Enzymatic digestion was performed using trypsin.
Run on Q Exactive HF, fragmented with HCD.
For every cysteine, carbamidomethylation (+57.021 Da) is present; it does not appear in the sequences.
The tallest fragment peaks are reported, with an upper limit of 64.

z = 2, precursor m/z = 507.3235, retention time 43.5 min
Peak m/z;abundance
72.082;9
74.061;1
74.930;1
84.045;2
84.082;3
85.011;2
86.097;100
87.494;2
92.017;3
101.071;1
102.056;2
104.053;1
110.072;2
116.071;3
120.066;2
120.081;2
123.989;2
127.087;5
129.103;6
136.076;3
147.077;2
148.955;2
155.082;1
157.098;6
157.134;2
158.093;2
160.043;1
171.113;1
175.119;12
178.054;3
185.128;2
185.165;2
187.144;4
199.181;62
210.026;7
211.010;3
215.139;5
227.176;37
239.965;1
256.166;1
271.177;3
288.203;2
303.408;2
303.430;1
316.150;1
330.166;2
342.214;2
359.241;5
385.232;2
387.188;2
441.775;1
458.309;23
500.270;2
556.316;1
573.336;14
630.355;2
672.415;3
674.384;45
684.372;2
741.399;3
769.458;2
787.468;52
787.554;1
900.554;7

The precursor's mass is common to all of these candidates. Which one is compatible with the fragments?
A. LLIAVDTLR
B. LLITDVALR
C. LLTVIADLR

LLITDVALR (B). Count the b and y ions that match: 6 for A, 9 for B and 5 for C.

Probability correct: 99%
Assignments:
mz,ion
175.119,y1
288.203,y2
359.241,y3
458.309,y4
573.336,y5
674.384,y6
787.468,y7
900.554,y8
227.176,b2
158.093,y1-NH3
271.177,y2-NH3
342.214,y3-NH3
769.458,y7-H2O
385.232,y7-H2O^2
441.775,y8-H2O^2
199.181,a2
157.134,int AL-CO
171.113,int VA
185.128,int AL
187.144,int IT-CO
215.139,int IT
316.150,int TDV
330.166,int ITD
387.188,int TDVA
72.082,imm V
74.061,imm T
86.097,imm L/I